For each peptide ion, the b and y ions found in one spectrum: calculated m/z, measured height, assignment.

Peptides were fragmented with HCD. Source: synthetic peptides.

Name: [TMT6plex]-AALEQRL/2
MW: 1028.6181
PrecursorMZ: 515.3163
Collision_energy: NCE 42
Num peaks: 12
132.102 8 y1
288.203 9 y2
301.207 44 b1
372.244 100 b2
416.262 60 y3
449.769 10 b6 2+
485.328 92 b3
545.304 8 y4
614.371 73 b4
658.388 4 y5
729.425 10 y6
742.430 13 b5

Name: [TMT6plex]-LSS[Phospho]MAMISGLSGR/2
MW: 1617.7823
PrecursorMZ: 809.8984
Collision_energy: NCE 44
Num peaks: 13
175.119 100 y1
232.140 19 y2
319.172 18 y3
343.254 83 b1
430.286 35 b2
432.257 11 y4
489.278 14 y5
576.310 23 y6
689.394 15 y7
799.362 10 b5
820.435 15 y8
891.472 12 y9
1022.512 14 y10

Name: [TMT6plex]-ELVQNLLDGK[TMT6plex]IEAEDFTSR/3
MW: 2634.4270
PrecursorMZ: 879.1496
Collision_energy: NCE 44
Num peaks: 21
175.119 31 y1
262.151 8 y2
359.213 100 b1
363.199 6 y3
472.297 74 b2
510.267 62 y4
571.365 45 b3
625.294 12 y5
699.424 29 b4
741.393 10 y11 2+
754.337 2 y6
784.974 3 b10 2+
813.467 30 b5
825.374 14 y7
926.551 8 b6
954.416 7 y8
1039.635 4 b7
1067.500 5 y9
1154.662 6 b8
1211.683 2 b9
1481.780 6 y11

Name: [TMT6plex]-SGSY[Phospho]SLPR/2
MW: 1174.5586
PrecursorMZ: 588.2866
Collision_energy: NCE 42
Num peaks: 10
175.119 100 y1
272.172 76 y2
317.202 18 b1
374.224 12 b2
385.256 11 y3
461.256 21 b3
704.285 12 b4
791.317 39 b5
859.371 15 y7
904.401 10 b6

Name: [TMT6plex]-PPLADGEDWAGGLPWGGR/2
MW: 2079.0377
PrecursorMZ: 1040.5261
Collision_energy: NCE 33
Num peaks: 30
175.119 15 y1
232.140 4 y2
289.162 10 y3
327.223 8 b1
424.276 2 b2
475.241 3 y4
537.360 23 b3
572.294 43 y5
608.397 22 b4
685.378 6 y6
723.424 100 b5
742.399 6 y7
780.445 3 b6
799.421 10 y8
870.458 9 y9
909.488 9 b7
1024.515 65 b8
1056.537 82 y10
1171.564 9 y11
1210.594 4 b9
1281.631 7 b10
1300.607 2 y12
1338.653 3 b11
1357.628 52 y13
1395.674 8 b12
1472.655 7 y14
1508.758 15 b13
1543.692 6 y15
1656.776 2 y16
1753.829 10 y17

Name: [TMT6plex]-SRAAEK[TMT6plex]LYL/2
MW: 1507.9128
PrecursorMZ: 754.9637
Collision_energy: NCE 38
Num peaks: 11
317.202 21 b1
473.303 33 b2
544.340 18 b3
551.343 54 b6 2+
607.885 100 b7 2+
615.378 14 b4
689.416 62 b8 2+
744.420 82 b5
765.507 37 y4
965.587 20 y6
1036.624 26 y7

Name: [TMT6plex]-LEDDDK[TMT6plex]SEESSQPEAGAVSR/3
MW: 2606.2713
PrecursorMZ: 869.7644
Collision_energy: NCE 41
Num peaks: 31
175.119 66 y1
262.151 21 y2
343.254 43 b1
361.219 11 y3
432.257 10 y4
472.297 35 b2
489.278 30 y5
560.315 88 y6
587.324 62 b3
587.821 17 b6 2+
631.337 11 b7 2+
689.358 15 y7
695.859 26 b8 2+
702.351 54 b4
760.380 23 b9 2+
786.410 100 y8
803.896 19 b10 2+
817.378 75 b5
847.412 14 b11 2+
895.958 32 y15 2+
911.441 39 b12 2+
914.469 11 y9
953.471 11 y16 2+
1001.501 16 y10
1010.985 11 y17 2+
1024.489 5 b14 2+
1088.533 31 y11
1217.087 11 b19 2+
1217.576 24 y12
1346.618 8 y13
1433.650 9 y14

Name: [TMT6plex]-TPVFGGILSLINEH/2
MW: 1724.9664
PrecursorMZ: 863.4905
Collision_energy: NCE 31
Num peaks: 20
156.077 100 y1
285.119 25 y2
331.218 62 b1
399.162 60 y3
512.246 24 y4
527.339 18 b3
625.330 9 y5
674.407 19 b4
712.362 17 y6
731.429 6 b5
788.450 32 b6
825.446 6 y7
901.534 39 b7
1014.619 24 b8
1101.651 22 b9
1214.735 27 b10
1327.819 19 b11
1395.763 12 y13
1441.862 8 b12
1570.904 6 b13

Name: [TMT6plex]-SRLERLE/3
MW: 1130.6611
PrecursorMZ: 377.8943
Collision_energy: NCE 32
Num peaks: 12
148.060 35 y1
237.155 40 b2 2+
261.145 10 y2
293.697 5 b3 2+
317.202 15 b1
330.190 5 y5 2+
358.219 100 b4 2+
417.246 35 y3
436.269 10 b5 2+
546.288 55 y4
659.372 35 y5
715.430 5 b4

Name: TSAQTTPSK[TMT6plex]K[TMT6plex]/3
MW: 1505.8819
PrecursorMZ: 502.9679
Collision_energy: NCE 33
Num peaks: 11
189.087 10 b2
376.276 4 y1
388.183 1 b4
410.786 4 y3 2+
459.313 100 y4 2+
509.837 40 y5 2+
560.361 74 y6 2+
624.390 23 y7 2+
659.908 19 y8 2+
703.424 3 y9 2+
917.618 3 y4

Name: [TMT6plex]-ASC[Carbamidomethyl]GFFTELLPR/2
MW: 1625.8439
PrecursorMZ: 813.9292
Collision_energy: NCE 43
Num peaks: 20
175.119 35 y1
272.172 73 y2
301.207 47 b1
385.256 18 y3
388.239 28 b2
498.340 57 y4
548.270 19 b3
605.291 66 b4
627.382 7 y5
728.430 8 y6
752.360 100 b5
875.499 11 y7
899.428 39 b6
1000.476 27 b7
1022.567 7 y8
1079.588 15 y9
1129.519 56 b8
1239.619 8 y10
1242.603 14 b9
1326.651 21 y11